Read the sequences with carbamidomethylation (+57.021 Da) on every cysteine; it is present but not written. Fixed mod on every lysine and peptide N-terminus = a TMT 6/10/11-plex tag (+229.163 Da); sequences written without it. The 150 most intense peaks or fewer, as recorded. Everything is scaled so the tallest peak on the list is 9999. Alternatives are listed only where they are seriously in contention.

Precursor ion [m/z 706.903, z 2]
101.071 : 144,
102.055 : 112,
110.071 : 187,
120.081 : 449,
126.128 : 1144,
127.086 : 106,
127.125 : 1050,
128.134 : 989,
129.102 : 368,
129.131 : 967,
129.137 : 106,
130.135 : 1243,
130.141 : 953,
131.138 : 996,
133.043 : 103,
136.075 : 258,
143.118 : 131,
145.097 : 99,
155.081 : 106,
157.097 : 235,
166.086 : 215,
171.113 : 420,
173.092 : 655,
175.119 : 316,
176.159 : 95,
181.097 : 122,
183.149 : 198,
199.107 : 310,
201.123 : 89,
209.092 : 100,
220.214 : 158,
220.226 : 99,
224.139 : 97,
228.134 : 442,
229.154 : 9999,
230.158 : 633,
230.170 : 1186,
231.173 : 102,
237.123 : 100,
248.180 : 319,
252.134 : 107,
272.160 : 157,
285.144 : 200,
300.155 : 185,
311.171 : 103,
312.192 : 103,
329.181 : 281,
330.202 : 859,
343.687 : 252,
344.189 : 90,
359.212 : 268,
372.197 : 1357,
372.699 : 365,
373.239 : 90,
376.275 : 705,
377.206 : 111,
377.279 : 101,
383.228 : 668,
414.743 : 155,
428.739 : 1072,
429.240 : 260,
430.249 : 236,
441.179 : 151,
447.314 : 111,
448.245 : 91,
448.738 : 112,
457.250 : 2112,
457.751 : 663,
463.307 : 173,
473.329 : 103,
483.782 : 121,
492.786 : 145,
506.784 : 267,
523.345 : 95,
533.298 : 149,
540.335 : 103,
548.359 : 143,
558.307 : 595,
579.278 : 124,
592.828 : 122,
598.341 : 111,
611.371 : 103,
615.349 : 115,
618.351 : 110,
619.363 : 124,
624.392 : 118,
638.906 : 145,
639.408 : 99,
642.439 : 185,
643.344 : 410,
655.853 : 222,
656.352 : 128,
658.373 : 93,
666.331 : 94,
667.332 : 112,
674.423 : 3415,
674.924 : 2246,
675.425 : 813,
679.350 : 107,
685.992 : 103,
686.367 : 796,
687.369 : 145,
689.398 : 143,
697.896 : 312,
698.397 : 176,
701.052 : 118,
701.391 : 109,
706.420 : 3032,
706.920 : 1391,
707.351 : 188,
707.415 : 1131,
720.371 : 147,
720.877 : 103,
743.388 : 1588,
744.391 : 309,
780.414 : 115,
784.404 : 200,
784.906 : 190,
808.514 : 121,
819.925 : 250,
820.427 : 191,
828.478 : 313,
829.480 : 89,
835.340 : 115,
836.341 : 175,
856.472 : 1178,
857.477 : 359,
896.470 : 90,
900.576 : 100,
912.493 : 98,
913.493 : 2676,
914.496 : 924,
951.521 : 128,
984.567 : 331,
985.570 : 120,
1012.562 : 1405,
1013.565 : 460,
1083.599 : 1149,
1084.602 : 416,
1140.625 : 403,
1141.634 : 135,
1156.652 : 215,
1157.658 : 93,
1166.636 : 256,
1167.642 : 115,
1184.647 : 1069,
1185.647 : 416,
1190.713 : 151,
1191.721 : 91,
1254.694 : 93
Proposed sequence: EAQQGLGVATPL (confidence 0.99)
Modified residues: only the fixed ones | Molecular formula: C59[13C]4H106N15[15N]O20 | Bond coverage: 10 of 11 | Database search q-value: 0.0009 | Source protein: Cytidylate kinase (cmk, A0ABX6NG19) | Organism: Oceanidesulfovibrio marinus | Neutral mass: 1411.791 Da
Peak identities:
y_2 229.15
b_7 913.49
b_5 743.39
b_8 1012.56
tag reporter 130.14
whole tag 230.17
b_6 856.47
b_9 1083.60
tag reporter 126.13
b_10 1184.65
tag reporter 127.13
tag reporter 131.14
tag reporter 128.13
tag reporter 129.13
tag reporter 130.14
b_7 13C 914.50
y_3 330.20
b_4 686.37
y_4-H2O 383.23
internal-AT 173.09
y_2 13C 230.16
b_3 558.31
b_8 13C 1013.57
internal-GLG 228.13
internal-GL 171.11
b_9 13C 1084.60
b_10 13C 1185.65
internal-GV-CO 129.10
b_6 13C 857.48
a_8 984.57
a_6 828.48
parent-H2O^2 697.90
internal-TP 199.11
b_5 13C 744.39
internal-GVAT 329.18
b_1 359.21
b_10-H2O 1166.64
b_2 430.25
internal-GV 157.10
a_10 1156.65
parent-H2O^2 13C 698.40
internal-VAT 272.16
b_4 13C 687.37
immonium Q 101.07
internal-GL-CO 143.12
internal-TP-H2O 181.10
a_8 13C 985.57
b_10-H2O 13C 1167.64
immonium E 102.06
tag reporter 129.14
internal-AT-H2O 155.08
y_3-H2O 312.19
whole tag 13C 231.17
internal-AT-CO 145.10
a_10 13C 1157.66
a_4 658.37
b_7-NH3 896.47
a_6 13C 829.48

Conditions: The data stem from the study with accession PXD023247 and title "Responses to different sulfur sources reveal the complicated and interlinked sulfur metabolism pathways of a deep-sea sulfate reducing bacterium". The biological material was derived from Oceanidesulfovibrio marinus. Protease for the digest: trypsin. The measurements used Q Exactive Plus as the mass spectrometer and HCD for fragmentation.